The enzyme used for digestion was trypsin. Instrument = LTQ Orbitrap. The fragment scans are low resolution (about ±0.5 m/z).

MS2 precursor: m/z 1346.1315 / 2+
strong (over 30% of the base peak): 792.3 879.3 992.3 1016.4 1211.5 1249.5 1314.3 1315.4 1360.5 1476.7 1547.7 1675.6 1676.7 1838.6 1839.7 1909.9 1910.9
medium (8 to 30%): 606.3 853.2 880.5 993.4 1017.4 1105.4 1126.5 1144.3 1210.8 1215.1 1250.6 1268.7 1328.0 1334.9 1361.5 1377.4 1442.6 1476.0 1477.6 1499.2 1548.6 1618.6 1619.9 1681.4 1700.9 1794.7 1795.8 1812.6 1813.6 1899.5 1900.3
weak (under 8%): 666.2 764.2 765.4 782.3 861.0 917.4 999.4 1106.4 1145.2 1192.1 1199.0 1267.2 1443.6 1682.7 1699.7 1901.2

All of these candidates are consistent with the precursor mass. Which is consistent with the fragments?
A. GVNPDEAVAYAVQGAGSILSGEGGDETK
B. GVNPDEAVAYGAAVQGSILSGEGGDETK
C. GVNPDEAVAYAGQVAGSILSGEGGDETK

Select B (GVNPDEAVAYGAAVQGSILSGEGGDETK).

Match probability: 0.99
Fragment assignments: 606.3 y6 | 792.3 y8 | 879.3 y9 | 992.3 y10 | 1105.4 y11 | 1249.5 y13 | 1377.4 y14 | 1476.7 y15 | 1547.7 y16 | 1618.6 y17 | 1675.6 y18 | 1838.6 y19 | 1909.9 y20 | 1211.5 y25^2+ | 782.3 b8 | 853.2 b9 | 1016.4 b10 | 1144.3 b12 | 1314.3 b14 | 1442.6 b15 | 1699.7 b18 | 1812.6 b19 | 666.2 b7-NH3 | 764.2 b8-H2O | 999.4 b10-NH3 | 1126.5 b12-H2O | 1682.7 b18-NH3 | 1794.7 b19-H2O | 993.4 y10 13C | 1017.4 b10 13C | 1106.4 y11 13C | 1145.2 b12 13C | 1250.6 y13 13C | 1315.4 b14 13C | 1443.6 b15 13C | 1477.6 y15 13C | 1548.6 y16 13C | 1676.7 y18 13C | 1813.6 b19 13C | 1839.7 y19 13C | 1910.9 y20 13C